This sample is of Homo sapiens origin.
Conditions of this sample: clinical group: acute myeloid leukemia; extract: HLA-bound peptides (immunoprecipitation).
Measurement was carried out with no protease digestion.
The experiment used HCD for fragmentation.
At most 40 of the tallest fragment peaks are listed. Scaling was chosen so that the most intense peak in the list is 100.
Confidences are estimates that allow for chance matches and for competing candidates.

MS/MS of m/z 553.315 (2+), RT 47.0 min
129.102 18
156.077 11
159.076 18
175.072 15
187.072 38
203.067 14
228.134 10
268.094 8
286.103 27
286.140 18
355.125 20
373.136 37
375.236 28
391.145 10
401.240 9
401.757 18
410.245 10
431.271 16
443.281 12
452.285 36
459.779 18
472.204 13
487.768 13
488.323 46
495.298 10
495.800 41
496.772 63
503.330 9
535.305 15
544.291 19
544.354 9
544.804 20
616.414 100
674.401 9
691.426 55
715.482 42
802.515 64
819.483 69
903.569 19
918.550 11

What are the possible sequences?
DSTSVKISRL
Confidence: 99%
Other candidates: -

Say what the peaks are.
[(375.24, "y(3)"), (488.32, "y(4)"), (616.41, "y(5)"), (715.48, "y(6)"), (802.52, "y(7)"), (401.76, "y(7)²⁺"), (903.57, "y(8)"), (452.29, "y(8)²⁺"), (495.80, "y(9)²⁺"), (203.07, "b(2)"), (391.15, "b(4)"), (487.77, "b(9)²⁺"), (443.28, "y(8)-H2O²⁺"), (286.10, "b(3)-H2O"), (373.14, "b(4)-H2O"), (472.20, "b(5)-H2O"), (175.07, "a(2)"), (544.80, "precursor-NH3²⁺")]
Probable co-eluting peptide: DAVQFIRQK/2 at m/z 552.81, with b(2) 187.07, b(3) 286.14, y(3) 431.27, y(4) 544.35, y(5) 691.43, y(6) 819.48, y(7) 918.55